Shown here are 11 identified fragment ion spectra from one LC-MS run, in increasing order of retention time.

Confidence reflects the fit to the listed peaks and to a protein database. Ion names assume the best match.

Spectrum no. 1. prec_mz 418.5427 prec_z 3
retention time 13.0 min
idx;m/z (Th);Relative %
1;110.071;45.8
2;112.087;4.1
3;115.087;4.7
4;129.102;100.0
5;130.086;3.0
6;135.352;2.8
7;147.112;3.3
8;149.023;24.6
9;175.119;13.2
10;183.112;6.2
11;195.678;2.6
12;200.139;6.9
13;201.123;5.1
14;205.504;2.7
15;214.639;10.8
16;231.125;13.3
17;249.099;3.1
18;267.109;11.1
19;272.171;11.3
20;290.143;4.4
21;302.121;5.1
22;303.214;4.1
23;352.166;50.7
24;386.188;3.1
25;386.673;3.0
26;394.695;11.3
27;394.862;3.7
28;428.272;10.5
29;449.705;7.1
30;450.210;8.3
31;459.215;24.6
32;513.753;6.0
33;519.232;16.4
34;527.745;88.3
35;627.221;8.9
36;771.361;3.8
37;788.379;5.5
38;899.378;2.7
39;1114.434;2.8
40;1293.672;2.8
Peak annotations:
ion	m/z
y1 +R	175.12
y2 +P	272.17
y3 +R	428.27
y3++	214.64
y6 +NMD	788.38
y6++	394.70
y7++ +E	459.22
y8++ +H	527.75
y8+++	352.17
y9+++ +K	394.86
b2 +AK	200.14
y6-NH3	771.36
y7-H2O++	450.21
y8-NH3++	519.23
b2-NH3	183.11
int HE-H2O	249.10
int HE	267.11
immonium H	110.07
immonium R-NH3	112.09
Candidates:
#1 AKHENMDRPR [99%]
Calculated monoisotopic mass: 1252.6095 Da | Intensity explained: 61%

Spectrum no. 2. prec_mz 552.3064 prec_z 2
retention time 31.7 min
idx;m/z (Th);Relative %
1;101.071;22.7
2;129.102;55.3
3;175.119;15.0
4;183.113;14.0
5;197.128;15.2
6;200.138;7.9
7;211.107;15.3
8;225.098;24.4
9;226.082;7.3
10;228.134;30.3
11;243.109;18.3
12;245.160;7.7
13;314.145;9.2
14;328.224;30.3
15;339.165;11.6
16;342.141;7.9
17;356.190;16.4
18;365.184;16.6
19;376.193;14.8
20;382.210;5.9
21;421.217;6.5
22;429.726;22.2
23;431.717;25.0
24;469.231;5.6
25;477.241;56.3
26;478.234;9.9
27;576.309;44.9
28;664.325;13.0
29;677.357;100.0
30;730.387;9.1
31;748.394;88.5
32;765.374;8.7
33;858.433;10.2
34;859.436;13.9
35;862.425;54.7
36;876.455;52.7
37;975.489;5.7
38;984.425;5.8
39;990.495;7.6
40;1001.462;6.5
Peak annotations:
ion	m/z
y1 +R	175.12
y6	664.33
y7 +T	765.37
y8 +P	862.43
y8++	431.72
Candidates:
#1 KLPTSESSVR [90%]
Calculated monoisotopic mass: 1102.5982 Da | Intensity explained: 13%

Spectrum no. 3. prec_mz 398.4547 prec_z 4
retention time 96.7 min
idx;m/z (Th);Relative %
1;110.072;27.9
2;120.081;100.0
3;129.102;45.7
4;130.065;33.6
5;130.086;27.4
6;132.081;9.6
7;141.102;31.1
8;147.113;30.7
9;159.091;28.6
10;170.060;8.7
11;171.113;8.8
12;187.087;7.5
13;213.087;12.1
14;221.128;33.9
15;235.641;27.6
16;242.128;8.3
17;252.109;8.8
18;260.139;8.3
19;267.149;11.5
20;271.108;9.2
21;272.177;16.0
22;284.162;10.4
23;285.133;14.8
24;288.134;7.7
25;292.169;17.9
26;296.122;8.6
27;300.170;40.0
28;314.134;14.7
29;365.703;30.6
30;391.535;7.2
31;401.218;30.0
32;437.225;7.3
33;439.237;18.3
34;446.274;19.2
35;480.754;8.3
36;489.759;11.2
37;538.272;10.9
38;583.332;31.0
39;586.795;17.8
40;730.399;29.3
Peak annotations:
ion	m/z
y1 +K	147.11
y4 +NGK	446.27
y5 +H	583.33
y5++	292.17
y6 +F	730.40
y6++	365.70
y7++ +F	439.24
y8++ +T	489.76
b2 +IW	300.17
b3 +T	401.22
y1-H2O	129.10
y1-NH3	130.09
y8-H2O++	480.75
y9-H2O++	538.27
y10-H2O++	586.80
a2	272.18
int PD	213.09
int HN	252.11
int WT-CO	260.14
int FH	285.13
int WT	288.13
int TPD-H2O	296.12
int TPD	314.13
int HNGK	437.23
immonium H	110.07
immonium F	120.08
immonium W	159.09
Candidates:
#1 IWTPDTFFHNGKK [90%]
Calculated monoisotopic mass: 1589.7991 Da | Intensity explained: 75%

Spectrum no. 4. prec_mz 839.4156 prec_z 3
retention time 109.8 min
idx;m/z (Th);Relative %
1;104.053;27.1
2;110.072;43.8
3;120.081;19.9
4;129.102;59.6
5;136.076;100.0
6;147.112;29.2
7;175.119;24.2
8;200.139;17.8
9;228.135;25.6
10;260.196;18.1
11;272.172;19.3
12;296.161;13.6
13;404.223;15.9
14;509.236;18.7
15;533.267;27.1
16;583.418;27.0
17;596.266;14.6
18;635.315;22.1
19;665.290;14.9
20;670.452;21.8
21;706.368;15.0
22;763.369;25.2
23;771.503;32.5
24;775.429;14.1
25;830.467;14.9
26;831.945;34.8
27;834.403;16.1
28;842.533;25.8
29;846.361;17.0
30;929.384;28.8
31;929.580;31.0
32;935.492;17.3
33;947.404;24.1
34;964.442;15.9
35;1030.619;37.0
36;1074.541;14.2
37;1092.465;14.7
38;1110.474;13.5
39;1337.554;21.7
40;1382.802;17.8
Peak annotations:
ion	m/z
y1 +K	147.11
y2 +L	260.20
y5 +PII	583.42
y6 +S	670.45
y7 +T	771.50
y8 +A	842.53
y9 +S	929.58
y10 +T	1030.62
b4	509.24
b5 +S	596.27
b7 +SY	846.36
b8 +T	947.40
b9 +Y	1110.47
y1-H2O	129.10
b6-H2O	665.29
b9-H2O	1092.47
b12-H2O	1337.55
immonium M	104.05
immonium H	110.07
immonium Y	136.08
Candidates:
#1 [+42.0106]-TDIHSSYTYTGSMTSATSPIILK [99%]
Calculated monoisotopic mass: 2515.2152 Da | Intensity explained: 60%

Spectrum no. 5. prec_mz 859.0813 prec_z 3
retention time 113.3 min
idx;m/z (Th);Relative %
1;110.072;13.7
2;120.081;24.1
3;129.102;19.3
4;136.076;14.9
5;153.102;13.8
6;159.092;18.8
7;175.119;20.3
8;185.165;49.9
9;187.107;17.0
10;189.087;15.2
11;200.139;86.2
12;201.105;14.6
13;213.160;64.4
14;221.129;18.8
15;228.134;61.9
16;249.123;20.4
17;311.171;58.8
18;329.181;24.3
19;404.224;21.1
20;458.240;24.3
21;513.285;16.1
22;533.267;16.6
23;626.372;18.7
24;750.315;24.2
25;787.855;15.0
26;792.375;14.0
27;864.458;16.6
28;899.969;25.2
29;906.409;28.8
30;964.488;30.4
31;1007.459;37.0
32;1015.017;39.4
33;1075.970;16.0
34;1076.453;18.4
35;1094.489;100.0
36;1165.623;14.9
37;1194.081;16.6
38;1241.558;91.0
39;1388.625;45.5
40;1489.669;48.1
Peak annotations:
ion	m/z
y10	1165.62
y15++	864.46
y16++ +A	899.97
y17++ +E	964.49
y18++ +T	1015.02
y21++ +GDW	1194.08
b2 +ST	189.09
y1-H2O	129.10
y3-H2O++	159.09
b14-H2O	1489.67
immonium F	120.08
immonium Y	136.08
Candidates:
#1 STGDWTEAFTEGKPVRDYLSSTK [90%]
Calculated monoisotopic mass: 2574.2238 Da | Intensity explained: 23%

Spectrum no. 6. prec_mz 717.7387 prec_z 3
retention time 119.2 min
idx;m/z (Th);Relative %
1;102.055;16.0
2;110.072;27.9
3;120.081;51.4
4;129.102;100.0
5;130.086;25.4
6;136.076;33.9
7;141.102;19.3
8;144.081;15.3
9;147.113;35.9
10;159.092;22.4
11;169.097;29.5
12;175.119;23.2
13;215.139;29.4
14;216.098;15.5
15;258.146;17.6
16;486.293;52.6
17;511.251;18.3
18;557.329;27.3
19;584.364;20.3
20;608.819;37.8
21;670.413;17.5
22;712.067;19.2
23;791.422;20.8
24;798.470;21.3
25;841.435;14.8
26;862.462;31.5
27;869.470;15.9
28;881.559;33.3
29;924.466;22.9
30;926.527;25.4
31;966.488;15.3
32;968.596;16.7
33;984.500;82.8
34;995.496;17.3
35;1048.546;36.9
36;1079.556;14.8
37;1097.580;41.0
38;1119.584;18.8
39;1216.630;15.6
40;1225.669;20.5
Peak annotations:
ion	m/z
y1 +K	147.11
y4 +PLE	486.29
y5 +A	557.33
y6 +L	670.41
y7 +Q	798.47
y8 +Q	926.53
y10++ +LK	584.36
b7	869.47
b8 +D	984.50
b9 +L	1097.58
b10 +K	1225.67
y1-H2O	129.10
y1-NH3	130.09
y2-H2O	258.15
b8-H2O	966.49
a1	102.06
a2	215.14
prec-NH3+++	712.07
int AP-CO	141.10
int AP	169.10
Candidates:
#1 ELVERLEDLKQQLAPLEK [99%]
Calculated monoisotopic mass: 2150.1947 Da | Intensity explained: 56%
Likely interfering peptide: AFPAWADTSILSR (2+), giving y1 175.12, y7 791.42, y8 862.46, y9 1048.55, y10 1119.58, y11 1216.63

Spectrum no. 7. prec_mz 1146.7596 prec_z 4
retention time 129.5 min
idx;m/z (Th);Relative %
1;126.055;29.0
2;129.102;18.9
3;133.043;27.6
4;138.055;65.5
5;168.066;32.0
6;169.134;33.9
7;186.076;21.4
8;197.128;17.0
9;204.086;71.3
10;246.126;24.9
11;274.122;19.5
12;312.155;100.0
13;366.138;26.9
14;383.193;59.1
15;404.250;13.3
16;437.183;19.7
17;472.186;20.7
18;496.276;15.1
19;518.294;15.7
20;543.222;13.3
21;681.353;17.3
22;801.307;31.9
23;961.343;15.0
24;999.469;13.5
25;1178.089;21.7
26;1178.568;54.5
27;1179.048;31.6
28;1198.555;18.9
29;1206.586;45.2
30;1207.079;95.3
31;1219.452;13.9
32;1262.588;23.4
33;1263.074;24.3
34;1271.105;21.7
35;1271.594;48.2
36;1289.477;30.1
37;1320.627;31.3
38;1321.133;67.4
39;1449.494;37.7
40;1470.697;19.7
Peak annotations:
ion	m/z
y3 +KEK	404.25
y4 +N	518.29
y5 +Y	681.35
y20++	1206.59
y21++ +E	1271.11
y22++ +V	1320.63
b2 +C[+57.0215]I	274.12
b3 +Y	437.18
b6 +C[+57.0215]GF	801.31
b7 +C[+57.0215]	961.34
b10 +QEA	1289.48
b11 +C[+57.0215]	1449.49
y1-H2O	129.10
y21-NH3++	1262.59
a1	133.04
a2	246.13
int PVD	312.16
int PVDA	383.19
int C[+57.0215]PVD	472.19
int PVDAI	496.28
y20++ 13C	1207.08
y22++ 13C	1321.13
Candidates:
#1 C[+57.0215]IYC[+57.0215]GFC[+57.0215]QEAC[+57.0215]PVDAIVEGPNFEFSTETHEELLYNKEK [90%]
Calculated monoisotopic mass: 4583.0066 Da | Intensity explained: 57%

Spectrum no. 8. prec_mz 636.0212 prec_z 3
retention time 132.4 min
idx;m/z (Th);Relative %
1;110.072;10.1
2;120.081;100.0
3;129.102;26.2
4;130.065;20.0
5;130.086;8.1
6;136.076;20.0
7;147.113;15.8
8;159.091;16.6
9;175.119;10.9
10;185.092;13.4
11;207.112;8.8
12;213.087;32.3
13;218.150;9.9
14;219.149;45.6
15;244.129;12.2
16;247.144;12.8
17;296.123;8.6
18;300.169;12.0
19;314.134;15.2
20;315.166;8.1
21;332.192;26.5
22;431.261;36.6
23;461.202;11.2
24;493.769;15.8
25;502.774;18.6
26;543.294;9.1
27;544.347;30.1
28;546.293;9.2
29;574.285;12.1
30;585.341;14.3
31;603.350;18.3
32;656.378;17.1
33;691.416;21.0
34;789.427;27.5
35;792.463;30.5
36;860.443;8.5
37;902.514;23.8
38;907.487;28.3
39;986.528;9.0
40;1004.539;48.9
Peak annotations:
ion	m/z
y1 +K	147.11
y2 +A	218.15
y3 +N	332.19
y4 +V	431.26
y5 +I	544.35
y6 +F	691.42
y7 +T	792.46
y8 +D	907.49
y9 +P	1004.54
y9++	502.77
b2 +FV	247.14
b5 +DKL	603.35
b6 +W	789.43
b7 +L	902.51
y1-H2O	129.10
y1-NH3	130.09
y3-NH3	315.17
y9-H2O	986.53
y9-H2O++	493.77
b5-H2O	585.34
a2	219.15
int PD-CO	185.09
int PD	213.09
int DK	244.13
int PDT-H2O	296.12
int LW	300.17
int PDT	314.13
int PDTF	461.20
int DKLW	543.29
int PDTFI	574.29
immonium F	120.08
immonium W	159.09
Candidates:
#1 FVDKLWLPDTFIVNAK [99%]
Calculated monoisotopic mass: 1905.0400 Da | Intensity explained: 87%

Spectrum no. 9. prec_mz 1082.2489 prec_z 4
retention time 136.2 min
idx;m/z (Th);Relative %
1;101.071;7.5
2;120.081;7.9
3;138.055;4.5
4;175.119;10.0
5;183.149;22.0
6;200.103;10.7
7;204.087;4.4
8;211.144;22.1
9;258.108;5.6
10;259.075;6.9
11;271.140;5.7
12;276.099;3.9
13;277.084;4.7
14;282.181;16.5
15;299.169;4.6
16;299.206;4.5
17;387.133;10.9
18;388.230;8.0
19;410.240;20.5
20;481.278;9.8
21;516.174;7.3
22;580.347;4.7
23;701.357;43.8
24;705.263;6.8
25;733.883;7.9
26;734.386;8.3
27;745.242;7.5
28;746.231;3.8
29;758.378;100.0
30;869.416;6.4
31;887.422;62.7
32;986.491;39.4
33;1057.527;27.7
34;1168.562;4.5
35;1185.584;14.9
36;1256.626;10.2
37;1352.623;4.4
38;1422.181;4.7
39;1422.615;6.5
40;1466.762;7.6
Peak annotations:
ion	m/z
y1 +R	175.12
y3 +NV	388.23
y6 +PSE	701.36
y7 +G	758.38
y8 +E	887.42
y9 +V	986.49
y10 +A	1057.53
y11 +Q	1185.58
y12 +A	1256.63
y14 +PL	1466.76
y14++	733.88
b2 +EM[+15.9949]	277.08
y8-H2O	869.42
y11-NH3	1168.56
b2-H2O	259.08
b3-H2O	387.13
b4-H2O	516.17
b6-H2O	745.24
b6-NH3	746.23
int PL-CO	183.15
int AQ	200.10
int PL	211.14
int QE	258.11
int AQA	271.14
int M[+15.9949]Q	276.10
int PLA	282.18
int QAV	299.17
int PLAQ	410.24
int PLAQA	481.28
int PLAQAV	580.35
immonium Q	101.07
immonium F	120.08
y14++ 13C	734.39
Candidates:
#1 EM[+15.9949]QENDASM[+15.9949]QNVVFDYLHATAFQGTPLAQAVEGPSENVR [90%]
Calculated monoisotopic mass: 4324.9641 Da | Intensity explained: 94%

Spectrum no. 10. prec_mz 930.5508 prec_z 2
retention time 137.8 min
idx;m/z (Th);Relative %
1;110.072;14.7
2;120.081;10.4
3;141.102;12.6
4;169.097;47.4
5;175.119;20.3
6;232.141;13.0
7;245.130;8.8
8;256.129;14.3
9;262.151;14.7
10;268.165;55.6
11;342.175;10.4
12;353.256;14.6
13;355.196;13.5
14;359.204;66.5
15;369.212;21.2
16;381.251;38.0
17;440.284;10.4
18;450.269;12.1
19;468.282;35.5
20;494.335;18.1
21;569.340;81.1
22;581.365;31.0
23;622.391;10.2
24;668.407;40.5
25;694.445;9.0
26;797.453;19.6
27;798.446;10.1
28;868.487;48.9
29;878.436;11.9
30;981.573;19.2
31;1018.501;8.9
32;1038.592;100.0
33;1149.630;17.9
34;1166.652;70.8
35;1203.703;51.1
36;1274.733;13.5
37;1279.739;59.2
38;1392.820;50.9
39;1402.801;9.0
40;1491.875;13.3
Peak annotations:
ion	m/z
y1 +R	175.12
y2 +S	262.15
y3 +P	359.20
y5 +PI	569.34
y6 +V	668.41
y7 +E	797.45
y8 +A	868.49
y9 +L	981.57
y10 +G	1038.59
y11 +Q	1166.65
y12 +L	1279.74
y13 +L	1392.82
y14 +V	1491.88
b4	369.21
b5 +V	468.28
b6 +L	581.37
b7 +L	694.45
y3-NH3	342.18
y11-NH3	1149.63
b5-H2O	450.27
b13-NH3	1274.73
a5	440.28
int PA-CO	141.10
int PA	169.10
int SPA	256.13
int PAV	268.17
int SPAV	355.20
int PAVL	381.25
int PAVLL	494.34
int PAVLLQ	622.39
Candidates:
#1 LSPAVLLQGLAEVPIPSR [99%]
Calculated monoisotopic mass: 1859.0880 Da | Intensity explained: 86%

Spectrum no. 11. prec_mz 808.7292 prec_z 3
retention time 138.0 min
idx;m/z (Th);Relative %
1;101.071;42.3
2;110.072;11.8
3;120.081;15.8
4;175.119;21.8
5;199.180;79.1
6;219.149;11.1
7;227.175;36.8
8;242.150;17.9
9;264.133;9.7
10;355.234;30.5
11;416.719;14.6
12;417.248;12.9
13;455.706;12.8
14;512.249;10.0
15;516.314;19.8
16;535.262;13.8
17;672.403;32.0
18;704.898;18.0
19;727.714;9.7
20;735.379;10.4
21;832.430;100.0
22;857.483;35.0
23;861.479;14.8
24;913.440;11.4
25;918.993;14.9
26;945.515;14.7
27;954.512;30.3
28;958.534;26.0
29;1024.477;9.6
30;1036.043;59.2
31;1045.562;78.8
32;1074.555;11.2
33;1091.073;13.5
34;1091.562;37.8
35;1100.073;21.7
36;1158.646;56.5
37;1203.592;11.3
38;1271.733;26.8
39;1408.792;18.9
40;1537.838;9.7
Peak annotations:
ion	m/z
y1 +R	175.12
y4 +WSS	535.26
y6 +SL	735.38
y7 +P	832.43
y7++	416.72
y8 +L	945.52
y9 +E	1074.56
y10 +E	1203.59
a2	219.15
immonium Q	101.07
immonium F	120.08
Candidates:
#1 VFEEFNVDLQEELPSLWSSR [90%]
Calculated monoisotopic mass: 2423.1645 Da | Intensity explained: 26%
Likely interfering peptide: LLQYADALEHLLSTGQGVVLER (3+), giving b2 227.18, b3 355.23, y3 417.25, y4 516.31, y6 672.40, y8 857.48, y9 958.53, y10 1045.56, y11 1158.65, y12 1271.73, y13 1408.79, y14 1537.84

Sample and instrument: The sample comes from Mus musculus. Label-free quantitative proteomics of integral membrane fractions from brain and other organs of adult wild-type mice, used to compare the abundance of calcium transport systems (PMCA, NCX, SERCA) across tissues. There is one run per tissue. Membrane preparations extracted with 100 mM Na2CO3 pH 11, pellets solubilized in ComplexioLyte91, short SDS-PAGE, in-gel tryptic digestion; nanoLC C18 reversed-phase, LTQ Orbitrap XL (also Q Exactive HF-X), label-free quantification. Recorded for this sample: genotype: wild type; material: forebrain; extract: integral membrane fraction (carbonate-extracted); time: adult. Cleaved with trypsin.